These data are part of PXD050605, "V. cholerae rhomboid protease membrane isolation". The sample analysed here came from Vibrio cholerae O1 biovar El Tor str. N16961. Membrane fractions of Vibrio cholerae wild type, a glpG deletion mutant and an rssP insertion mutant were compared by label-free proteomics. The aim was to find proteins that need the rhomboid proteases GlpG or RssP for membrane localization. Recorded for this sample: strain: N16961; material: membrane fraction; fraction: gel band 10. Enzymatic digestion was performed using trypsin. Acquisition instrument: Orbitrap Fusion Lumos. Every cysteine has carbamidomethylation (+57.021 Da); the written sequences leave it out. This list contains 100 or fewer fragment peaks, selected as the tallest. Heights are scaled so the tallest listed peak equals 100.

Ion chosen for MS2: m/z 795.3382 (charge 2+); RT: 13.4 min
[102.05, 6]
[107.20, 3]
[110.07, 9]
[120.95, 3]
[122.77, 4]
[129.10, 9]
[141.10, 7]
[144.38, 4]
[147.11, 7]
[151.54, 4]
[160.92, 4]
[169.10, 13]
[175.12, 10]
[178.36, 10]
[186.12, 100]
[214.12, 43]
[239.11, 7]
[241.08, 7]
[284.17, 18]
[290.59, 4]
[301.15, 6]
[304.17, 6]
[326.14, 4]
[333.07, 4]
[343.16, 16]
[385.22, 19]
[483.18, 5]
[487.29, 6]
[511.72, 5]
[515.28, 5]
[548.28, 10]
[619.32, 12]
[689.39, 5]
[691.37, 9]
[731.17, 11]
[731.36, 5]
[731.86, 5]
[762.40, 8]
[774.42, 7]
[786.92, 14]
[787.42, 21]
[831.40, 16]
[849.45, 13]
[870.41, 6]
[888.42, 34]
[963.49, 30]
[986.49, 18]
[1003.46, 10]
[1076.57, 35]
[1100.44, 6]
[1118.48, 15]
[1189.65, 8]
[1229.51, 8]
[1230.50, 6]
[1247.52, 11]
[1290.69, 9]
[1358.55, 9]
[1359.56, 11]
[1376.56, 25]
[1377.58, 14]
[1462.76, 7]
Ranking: {"NVEEDDGPDAYTHK": "almost certain, 99%"}
Precursor error: -1.4 ppm
Protein: HTH-type transcriptional regulator HexR (VC_1148, Q9KSV8)
Residues: 84-97
Species: Vibrio cholerae
Order not fixed by the main ion series: N1-V2, P8-D9
Annotation:
- 147.11: y1 +K
- 284.17: y2 +H
- 385.22: y3 +T
- 548.28: y4 +Y
- 619.32: y5 +A
- 831.40: y7 +PD
- 888.42: y8 +G
- 1003.46: y9 +D
- 1118.48: y10 +D
- 1247.52: y11 +E
- 1376.56: y12 +E
- 214.12: b2 +NV
- 343.16: b3 +E
- 129.10: y1-H2O
- 870.41: y8-H2O
- 1229.51: y11-H2O
- 1230.50: y11-NH3
- 1358.55: y12-H2O
- 1359.56: y12-NH3
- 326.14: b3-NH3
- 186.12: a2
- 239.11: int TH
- 102.05: imm E
- 110.07: imm H